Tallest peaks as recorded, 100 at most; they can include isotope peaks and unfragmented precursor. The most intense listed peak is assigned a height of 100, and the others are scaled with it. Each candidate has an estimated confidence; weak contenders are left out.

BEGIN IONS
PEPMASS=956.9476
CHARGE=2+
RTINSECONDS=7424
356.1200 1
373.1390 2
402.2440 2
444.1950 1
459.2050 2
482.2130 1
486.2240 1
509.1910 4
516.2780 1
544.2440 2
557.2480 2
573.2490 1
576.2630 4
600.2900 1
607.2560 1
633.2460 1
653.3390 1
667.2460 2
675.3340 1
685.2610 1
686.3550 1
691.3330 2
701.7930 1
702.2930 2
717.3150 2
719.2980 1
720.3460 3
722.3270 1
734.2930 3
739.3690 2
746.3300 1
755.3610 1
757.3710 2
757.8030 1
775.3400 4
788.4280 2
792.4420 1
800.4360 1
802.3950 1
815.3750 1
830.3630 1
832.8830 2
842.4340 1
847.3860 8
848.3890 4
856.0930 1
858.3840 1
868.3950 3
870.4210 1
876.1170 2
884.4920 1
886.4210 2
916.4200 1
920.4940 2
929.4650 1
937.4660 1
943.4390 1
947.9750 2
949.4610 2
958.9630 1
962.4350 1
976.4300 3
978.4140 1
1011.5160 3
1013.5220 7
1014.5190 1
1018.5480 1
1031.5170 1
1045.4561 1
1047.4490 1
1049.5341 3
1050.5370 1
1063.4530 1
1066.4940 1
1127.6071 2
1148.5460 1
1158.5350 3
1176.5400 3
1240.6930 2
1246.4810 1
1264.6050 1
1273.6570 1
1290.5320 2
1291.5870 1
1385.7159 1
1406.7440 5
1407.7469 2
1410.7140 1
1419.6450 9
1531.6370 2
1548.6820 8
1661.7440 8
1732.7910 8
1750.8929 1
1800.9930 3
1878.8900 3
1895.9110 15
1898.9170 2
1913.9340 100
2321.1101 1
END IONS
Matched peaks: [(937.4660, "y8"), (1066.4940, "y9 +E"), (675.3340, "y12^2 +VAI"), (734.2930, "b7"), (847.3860, "b8 +I"), (976.4300, "b9 +E"), (1063.4530, "b10 +S"), (1291.5870, "b12 +EV"), (1419.6450, "b13 +K"), (1732.7910, "y16-NH3"), (1045.4561, "b10-H2O"), (848.3890, "b8 13C")]
Putative IDs:
1. M[Dioxidation]ADDVVAIESEVKSMEK, probability 0.25
Neutral mass: 1911.881 Da

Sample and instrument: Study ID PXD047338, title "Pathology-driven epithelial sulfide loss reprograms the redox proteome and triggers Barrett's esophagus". The sample was prepared from Homo sapiens. Sample details: material: esophageal biopsy. For digestion, trypsin was used. Tandem mass spectra were obtained on timsTOF Pro 2.